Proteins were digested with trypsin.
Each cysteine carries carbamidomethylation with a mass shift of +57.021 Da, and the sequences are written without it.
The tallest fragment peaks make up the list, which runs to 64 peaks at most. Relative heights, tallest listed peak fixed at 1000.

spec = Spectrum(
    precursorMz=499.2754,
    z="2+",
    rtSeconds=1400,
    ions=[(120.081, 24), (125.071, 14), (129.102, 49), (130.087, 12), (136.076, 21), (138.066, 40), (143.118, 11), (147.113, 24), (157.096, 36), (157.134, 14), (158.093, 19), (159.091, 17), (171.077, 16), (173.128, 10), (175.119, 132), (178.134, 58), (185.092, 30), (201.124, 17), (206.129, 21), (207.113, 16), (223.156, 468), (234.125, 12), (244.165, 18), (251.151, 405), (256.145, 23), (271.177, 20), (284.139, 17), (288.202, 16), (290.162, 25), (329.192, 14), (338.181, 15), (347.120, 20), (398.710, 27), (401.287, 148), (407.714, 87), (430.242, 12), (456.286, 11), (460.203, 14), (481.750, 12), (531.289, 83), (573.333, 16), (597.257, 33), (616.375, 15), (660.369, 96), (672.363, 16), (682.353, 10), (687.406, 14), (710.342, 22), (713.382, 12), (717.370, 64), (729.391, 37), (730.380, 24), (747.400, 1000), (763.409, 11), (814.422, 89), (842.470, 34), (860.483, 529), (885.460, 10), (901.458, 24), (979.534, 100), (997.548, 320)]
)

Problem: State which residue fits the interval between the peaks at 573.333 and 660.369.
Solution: They sit 87.036 apart, and that matches serine (S) (residue mass 87.032).

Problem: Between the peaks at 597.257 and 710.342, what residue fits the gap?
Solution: That is a gap of 113.085, so it matches leucine or isoleucine (L/I) (residue mass 113.084).

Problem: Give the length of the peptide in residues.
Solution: 9 residues long.

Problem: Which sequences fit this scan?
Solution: HLSSGDLLR
How sure: almost certain

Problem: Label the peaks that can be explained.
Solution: {"158.09": "y1-NH3", "173.13": "internal LS-CO", "175.12": "y1", "201.12": "internal LS", "223.16": "a2", "251.15": "b2", "271.18": "y2-NH3", "288.20": "y2", "338.18": "b3", "347.12": "internal SSGD", "401.29": "y3", "573.33": "y5", "597.26": "b6", "660.37": "y6", "682.35": "a7", "710.34": "b7", "729.39": "y7-H2O", "730.38": "y7-NH3", "747.40": "y7", "842.47": "y8-H2O", "860.48": "y8"}

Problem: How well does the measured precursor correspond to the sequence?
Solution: Compared with the calculated m/z (499.2749), the error amounts to +1.0 ppm.

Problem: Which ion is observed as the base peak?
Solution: The ion y7 gives the peak at m/z 747.400; it corresponds to the last 7 residues (SSGDLLR), charge 1+.

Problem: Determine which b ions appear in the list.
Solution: b2, b3, b6 and b7.